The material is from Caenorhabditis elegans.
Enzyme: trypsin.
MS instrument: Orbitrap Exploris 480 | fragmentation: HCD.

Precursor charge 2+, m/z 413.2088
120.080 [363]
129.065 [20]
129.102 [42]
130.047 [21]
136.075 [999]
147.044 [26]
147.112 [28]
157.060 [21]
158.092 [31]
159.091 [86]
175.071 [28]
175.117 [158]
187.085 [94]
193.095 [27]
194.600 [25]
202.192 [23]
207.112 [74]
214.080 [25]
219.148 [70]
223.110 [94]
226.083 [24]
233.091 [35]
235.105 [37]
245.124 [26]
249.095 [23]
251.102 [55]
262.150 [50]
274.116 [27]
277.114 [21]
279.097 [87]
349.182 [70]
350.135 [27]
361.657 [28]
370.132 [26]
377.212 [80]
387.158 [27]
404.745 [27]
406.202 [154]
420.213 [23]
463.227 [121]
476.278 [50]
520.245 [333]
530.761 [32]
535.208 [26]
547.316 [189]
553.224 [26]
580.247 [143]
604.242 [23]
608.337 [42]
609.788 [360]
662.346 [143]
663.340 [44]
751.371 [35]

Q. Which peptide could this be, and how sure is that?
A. YDAVTTR
Certainty: probable, 95%

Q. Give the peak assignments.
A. 136.075: immonium Y; 547.316: y5; 175.117: y1; 662.346: y6; 279.097: b2; 377.212: y3; 251.102: a2; 476.278: y4; 158.092: y1-NH3; 350.135: b3

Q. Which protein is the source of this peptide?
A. tRNA (guanine(26)-N(2))-dimethyltransferase (trm-1, Q23270), residues 215 to 221; number of other genes with the same peptide: 1.

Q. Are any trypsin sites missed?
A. No.

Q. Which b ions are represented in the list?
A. b2 and b3.

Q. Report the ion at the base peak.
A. The peak at m/z 136.075 comes from immonium Y, that is, the immonium ion of tyrosine.